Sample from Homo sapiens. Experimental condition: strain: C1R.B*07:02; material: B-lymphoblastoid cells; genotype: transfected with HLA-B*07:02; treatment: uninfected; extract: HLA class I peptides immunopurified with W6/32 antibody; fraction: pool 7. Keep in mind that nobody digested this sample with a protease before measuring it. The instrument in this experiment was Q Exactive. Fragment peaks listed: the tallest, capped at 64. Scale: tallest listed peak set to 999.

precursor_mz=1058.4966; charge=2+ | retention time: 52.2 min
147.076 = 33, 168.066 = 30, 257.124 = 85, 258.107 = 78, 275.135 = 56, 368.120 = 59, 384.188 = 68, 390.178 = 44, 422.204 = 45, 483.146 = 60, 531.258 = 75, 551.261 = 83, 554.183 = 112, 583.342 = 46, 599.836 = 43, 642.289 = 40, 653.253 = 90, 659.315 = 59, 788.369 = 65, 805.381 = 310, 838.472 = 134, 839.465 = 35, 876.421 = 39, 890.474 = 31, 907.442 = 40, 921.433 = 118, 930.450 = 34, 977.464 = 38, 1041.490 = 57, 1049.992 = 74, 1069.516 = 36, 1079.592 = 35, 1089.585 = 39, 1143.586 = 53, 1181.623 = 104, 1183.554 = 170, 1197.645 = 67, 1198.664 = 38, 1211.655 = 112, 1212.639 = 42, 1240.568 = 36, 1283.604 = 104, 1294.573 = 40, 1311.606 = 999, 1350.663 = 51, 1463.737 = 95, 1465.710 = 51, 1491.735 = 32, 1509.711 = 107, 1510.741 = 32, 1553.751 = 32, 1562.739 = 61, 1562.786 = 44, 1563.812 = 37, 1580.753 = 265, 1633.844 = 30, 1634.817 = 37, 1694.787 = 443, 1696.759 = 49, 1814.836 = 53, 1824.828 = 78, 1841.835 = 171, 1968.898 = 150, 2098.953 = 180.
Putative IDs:
1. DDHDAVLRFNGAPTANFQQ (0.99)
Modifications: none
Molecular formula: C91H134N28O31
Precursor mass error: +0.8 ppm
Bonds covered: 14 of 18
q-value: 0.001
Taxon: Homo sapiens
Measured neutral mass: 2114.979 Da
Fragment annotation:
y1	147.08
y2-H2O	257.12
y2-NH3	258.11
y2	275.14
b3	368.12
int(PTAN)	384.19
int(NFQ)	390.18
y3	422.20
b4	483.15
int(PTANF)	531.26
b5	554.18
b6	653.25
int(PTANFQ)	659.32
y7	805.38
y8	876.42
b17++	921.43
precursor-NH3++	1049.99
b9	1069.52
b10	1183.55
b11	1240.57
a12	1283.60
b12-NH3	1294.57
b12	1311.61
y12	1350.66
y13	1463.74
b14	1509.71
b15-H2O	1562.74
b15	1580.75
y15	1633.84
b16	1694.79
b17-NH3	1824.83